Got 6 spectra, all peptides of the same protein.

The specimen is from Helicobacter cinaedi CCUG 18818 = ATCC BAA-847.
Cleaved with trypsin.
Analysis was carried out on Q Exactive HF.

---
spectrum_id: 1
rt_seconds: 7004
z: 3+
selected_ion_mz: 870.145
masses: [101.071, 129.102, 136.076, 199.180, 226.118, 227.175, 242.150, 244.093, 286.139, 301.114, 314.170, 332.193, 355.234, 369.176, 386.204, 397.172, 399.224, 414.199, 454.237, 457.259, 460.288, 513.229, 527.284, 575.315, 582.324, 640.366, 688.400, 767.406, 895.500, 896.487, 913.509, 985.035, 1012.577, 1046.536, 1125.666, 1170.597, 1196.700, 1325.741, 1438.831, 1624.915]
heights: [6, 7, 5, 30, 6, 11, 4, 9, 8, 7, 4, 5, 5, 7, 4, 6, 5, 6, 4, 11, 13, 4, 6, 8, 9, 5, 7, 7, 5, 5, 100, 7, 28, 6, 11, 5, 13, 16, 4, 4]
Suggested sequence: LIQDGIGTSVDAIEAIVPQIDKGQK (confidence 0.99)
What each peak is:
101.071: immonium Q
129.102: y1-H2O
199.180: a2
226.118: int PQ
227.175: b2
242.150: int IQ
244.093: int QD
286.139: int DGI
301.114: int QDG
314.170: int AIE
332.193: y3
355.234: b3
399.224: int VDAI
414.199: int IQDG
457.259: y8²⁺
460.288: y4
527.284: b5
575.315: y5
582.324: int PQIDK
640.366: b6
688.400: y6
895.500: y8-H2O
896.487: y8-NH3
913.509: y8
985.035: y19²⁺
1012.577: y9
1125.666: y10
1170.597: b12
1196.700: y11
1325.741: y12
1438.831: y13

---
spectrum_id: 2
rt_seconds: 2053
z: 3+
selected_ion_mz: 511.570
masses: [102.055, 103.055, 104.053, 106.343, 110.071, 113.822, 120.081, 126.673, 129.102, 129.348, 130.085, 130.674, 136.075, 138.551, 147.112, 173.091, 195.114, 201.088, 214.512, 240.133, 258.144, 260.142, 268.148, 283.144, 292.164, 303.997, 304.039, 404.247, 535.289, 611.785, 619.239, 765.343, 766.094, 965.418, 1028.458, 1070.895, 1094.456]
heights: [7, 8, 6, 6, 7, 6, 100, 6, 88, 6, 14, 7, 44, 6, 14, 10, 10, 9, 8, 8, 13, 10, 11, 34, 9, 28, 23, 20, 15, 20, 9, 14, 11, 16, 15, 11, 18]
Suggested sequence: FYKEAEDDMKEK (confidence 0.99)
What each peak is:
102.055: immonium E
104.053: immonium M
120.081: immonium F
129.102: y1-H2O
130.085: y1-NH3
136.075: immonium Y
147.112: y1
173.091: int EA-CO
201.088: int EA
258.144: y2-H2O
260.142: int MK
268.148: y4²⁺
283.144: a2
292.164: int YK
404.247: y3
535.289: y4
611.785: y10²⁺
765.343: y6
965.418: y8
1094.456: y9

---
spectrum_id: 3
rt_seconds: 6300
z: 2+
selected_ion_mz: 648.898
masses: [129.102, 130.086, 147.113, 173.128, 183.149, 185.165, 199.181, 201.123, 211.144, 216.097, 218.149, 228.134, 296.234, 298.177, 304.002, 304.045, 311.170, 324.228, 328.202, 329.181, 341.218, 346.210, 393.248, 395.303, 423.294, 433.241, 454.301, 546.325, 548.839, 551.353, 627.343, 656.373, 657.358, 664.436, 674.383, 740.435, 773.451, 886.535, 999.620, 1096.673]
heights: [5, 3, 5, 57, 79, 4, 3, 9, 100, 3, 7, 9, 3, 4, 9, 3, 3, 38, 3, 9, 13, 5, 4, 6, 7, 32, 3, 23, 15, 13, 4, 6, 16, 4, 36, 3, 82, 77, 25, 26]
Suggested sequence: SIPLIVQISQAK (confidence 0.99)
What each peak is:
129.102: y1-H2O
130.086: y1-NH3
147.113: y1
173.128: a2
183.149: int IP-CO
201.123: b2
211.144: int IP
216.097: int SQ
218.149: y2
228.134: int VQ
298.177: b3
324.228: int IPL
329.181: y3-NH3
341.218: int IVQ
346.210: y3
393.248: b4-H2O
423.294: int PLIV
433.241: y4
454.301: int LIVQ
546.325: y5
548.839: y10²⁺
551.353: int PLIVQ
656.373: y6-H2O
657.358: y6-NH3
664.436: int PLIVQI
674.383: y6
773.451: y7
886.535: y8
999.620: y9
1096.673: y10

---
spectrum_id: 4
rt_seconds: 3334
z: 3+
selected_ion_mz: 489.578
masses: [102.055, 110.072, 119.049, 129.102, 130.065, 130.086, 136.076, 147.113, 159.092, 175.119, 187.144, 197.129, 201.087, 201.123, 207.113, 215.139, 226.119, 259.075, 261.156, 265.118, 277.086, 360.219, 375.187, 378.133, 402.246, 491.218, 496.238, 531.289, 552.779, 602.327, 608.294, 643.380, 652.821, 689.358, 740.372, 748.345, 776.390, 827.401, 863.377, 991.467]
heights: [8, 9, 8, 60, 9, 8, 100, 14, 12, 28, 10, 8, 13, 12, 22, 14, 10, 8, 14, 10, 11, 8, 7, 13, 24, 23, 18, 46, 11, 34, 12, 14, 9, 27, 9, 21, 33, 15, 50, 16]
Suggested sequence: ITEM[Oxidation]ISSSAENIR (confidence 0.99)
What each peak is:
102.055: immonium E
175.119: y1
187.144: a2
197.129: b2-H2O
215.139: b2
375.187: y10³⁺
378.133: int TEM[Oxidation]
402.246: y3
491.218: b4
531.289: y4
602.327: y5
689.358: y6
776.390: y7

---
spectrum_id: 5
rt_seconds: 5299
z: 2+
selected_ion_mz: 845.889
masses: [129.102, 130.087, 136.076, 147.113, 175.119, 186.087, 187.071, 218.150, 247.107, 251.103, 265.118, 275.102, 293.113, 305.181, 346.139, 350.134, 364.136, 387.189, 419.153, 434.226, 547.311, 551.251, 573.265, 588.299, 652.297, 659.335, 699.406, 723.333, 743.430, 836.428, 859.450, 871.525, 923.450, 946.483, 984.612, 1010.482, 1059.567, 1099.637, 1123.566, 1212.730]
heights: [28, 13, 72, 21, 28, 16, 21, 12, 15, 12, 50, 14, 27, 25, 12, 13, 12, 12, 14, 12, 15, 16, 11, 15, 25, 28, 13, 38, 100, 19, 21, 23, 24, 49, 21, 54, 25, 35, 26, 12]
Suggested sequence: GEYSMLSSIATM[Oxidation]QEK (confidence 0.99)
What each peak is:
129.102: y1-H2O
130.087: y1-NH3
136.076: immonium Y
147.113: y1
187.071: b2
350.134: b3
387.189: y3-NH3
419.153: b4-H2O
551.251: y4
588.299: y5-CH4SO
652.297: y5
659.335: y6-CH4SO
723.333: y6
859.450: y8-CH4SO
923.450: y8
946.483: y9-CH4SO
1010.482: y9
1059.567: y10-CH4SO
1123.566: y10

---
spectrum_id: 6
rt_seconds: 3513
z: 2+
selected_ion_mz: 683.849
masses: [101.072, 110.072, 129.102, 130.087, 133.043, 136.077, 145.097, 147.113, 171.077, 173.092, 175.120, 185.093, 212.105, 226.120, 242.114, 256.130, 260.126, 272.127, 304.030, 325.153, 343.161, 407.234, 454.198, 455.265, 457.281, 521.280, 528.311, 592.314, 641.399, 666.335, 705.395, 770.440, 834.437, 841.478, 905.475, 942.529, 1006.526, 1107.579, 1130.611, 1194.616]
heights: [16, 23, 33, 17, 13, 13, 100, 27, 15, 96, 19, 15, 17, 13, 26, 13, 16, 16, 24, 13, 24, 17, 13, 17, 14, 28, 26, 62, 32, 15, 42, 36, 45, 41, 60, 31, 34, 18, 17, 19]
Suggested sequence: TASTTAEIANM[Oxidation]IK (confidence 0.99)
What each peak is:
129.102: y1-H2O
130.087: y1-NH3
145.097: a2
147.113: y1
173.092: b2
242.114: b3-H2O
260.126: b3
343.161: b4-H2O
407.234: y3
457.281: y4-CH4SO
521.280: y4
528.311: y5-CH4SO
592.314: y5
641.399: y6-CH4SO
705.395: y6
770.440: y7-CH4SO
834.437: y7
841.478: y8-CH4SO
905.475: y8
942.529: y9-CH4SO
1006.526: y9
1107.579: y10
1130.611: y11-CH4SO
1194.616: y11

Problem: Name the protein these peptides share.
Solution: Methyl-accepting chemotaxis protein (HCBAA847_0051, A0AAI8MKM9).

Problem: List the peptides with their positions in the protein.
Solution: FYKEAEDDMKEK (104-115), SIPLIVQISQAK (140-151), GEYSMLSSIATMQEK (259-273), ITEMISSSAENIR (365-377), TASTTAEIANMIK (435-447), LIQDGIGTSVDAIEAIVPQIDKGQK (448-472).

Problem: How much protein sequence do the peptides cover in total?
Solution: The covered part amounts to 90 of 556 residues (16%).